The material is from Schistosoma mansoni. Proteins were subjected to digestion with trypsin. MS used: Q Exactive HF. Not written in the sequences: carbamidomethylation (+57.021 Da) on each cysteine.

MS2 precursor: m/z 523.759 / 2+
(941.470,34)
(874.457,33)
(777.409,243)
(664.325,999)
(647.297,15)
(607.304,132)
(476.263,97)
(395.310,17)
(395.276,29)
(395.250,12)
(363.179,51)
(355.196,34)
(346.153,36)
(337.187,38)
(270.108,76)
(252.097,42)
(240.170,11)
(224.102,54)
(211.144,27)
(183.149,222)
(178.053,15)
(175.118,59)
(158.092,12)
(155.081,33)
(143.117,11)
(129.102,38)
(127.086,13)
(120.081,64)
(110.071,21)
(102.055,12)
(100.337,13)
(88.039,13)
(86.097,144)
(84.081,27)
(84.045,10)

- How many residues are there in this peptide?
  Length: 10 residues.

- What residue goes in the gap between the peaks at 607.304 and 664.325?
  Spacing 57.021 -> glycine (G), residue mass 57.021.

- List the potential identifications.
  DGPIGMIGMR
Match confidence: 0.99
Other candidates: nothing close

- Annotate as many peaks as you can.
  86.097,immonium L/I
88.039,a1
127.086,int(GP-CO)
155.081,int(GP)
158.092,y1-NH3
175.118,y1
183.149,int(PI-CO)
211.144,int(PI)
252.097,b3-H2O
270.108,b3
346.153,y3-NH3
363.179,y3
476.263,y4
607.304,y5
647.297,y6-NH3
664.325,y6
777.409,y7
874.457,y8

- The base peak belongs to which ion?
  What appears at m/z 664.325 is y6, namely the last 6 residues (GMIGMR), charge 1+.